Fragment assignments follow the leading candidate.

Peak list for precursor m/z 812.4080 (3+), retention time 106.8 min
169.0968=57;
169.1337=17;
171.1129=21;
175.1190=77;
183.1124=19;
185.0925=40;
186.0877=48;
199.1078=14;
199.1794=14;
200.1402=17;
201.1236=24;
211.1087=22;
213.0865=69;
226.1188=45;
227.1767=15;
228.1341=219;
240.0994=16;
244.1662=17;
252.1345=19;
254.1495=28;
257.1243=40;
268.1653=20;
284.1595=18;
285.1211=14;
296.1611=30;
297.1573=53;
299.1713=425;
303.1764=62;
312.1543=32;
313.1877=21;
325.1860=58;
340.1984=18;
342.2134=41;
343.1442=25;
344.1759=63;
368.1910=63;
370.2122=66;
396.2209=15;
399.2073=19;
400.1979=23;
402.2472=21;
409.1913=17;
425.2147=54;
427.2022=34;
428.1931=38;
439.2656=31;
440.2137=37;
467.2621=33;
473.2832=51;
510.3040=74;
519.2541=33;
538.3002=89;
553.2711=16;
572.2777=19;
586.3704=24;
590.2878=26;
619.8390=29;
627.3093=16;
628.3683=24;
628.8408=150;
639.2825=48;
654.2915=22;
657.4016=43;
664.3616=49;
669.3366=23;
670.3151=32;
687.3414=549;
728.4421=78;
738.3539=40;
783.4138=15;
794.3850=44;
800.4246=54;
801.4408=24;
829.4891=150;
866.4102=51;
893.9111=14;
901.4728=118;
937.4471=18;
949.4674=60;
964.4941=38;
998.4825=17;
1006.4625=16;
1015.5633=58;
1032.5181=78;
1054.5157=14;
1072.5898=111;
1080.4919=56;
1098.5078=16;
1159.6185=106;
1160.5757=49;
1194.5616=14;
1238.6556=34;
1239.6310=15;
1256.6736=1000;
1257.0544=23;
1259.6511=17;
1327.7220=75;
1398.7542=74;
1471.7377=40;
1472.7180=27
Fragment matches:
  175.1190 y1
  303.1764 y2
  519.2541 y4
  590.2878 y5
  687.3414 y6
  344.1759 y6++
  800.4246 y7
  901.4728 y8
  1032.5181 y9
  1160.5757 y10
  1259.6511 y11
  1471.7377 y13
  949.4674 y17++
  171.1129 b2
  268.1653 b3
  396.2209 b5
  467.2621 b6
  538.3002 b7
  964.4941 b11
  572.2777 y5-H2O
  669.3366 y6-H2O
  670.3151 y6-NH3
  783.4138 y7-NH3
  439.2656 a6
  510.3040 a7
  226.1188 internal PAG
  296.1611 internal PPT
  297.1573 internal PAGA
  312.1543 internal PDV
  368.1910 internal PAGAA
  427.2022 internal PPTM
  440.2137 internal PDVQ
  639.2825 internal PPTMPD
Top candidate: GLPAGAAPPTMPDVQMTIPASEQR
Estimated confidence: 99%
Molecular formula: C104H171N29O34S2 | Precursor error: +1.5 ppm | From protein: Peptidase M16-like protein (Probable peptidase signal peptide protein) (Rmet_0283, Q1LRQ7) | Protein positions: 250-273 | Protein's organism: Cupriavidus metallidurans | Residues the ladder does not order: G1-L2, A4-G5, P8-M11, P12-D13, S21-E22

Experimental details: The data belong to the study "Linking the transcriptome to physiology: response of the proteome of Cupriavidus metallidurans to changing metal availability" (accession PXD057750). Source species: Cupriavidus metallidurans CH34. Ultrasonication, ultracentrifugation into soluble and membrane fractions, SP3 digestion with trypsin/Lys-C, C18 cleanup; 180 min nanoLC gradient, Orbitrap Exploris 480 with FAIMS, label-free. Sample details: medium: Tris-buffered mineral salt medium with sodium gluconate. The proteins were cleaved with trypsin. Spectra from Orbitrap Exploris 480, fragmentation method HCD.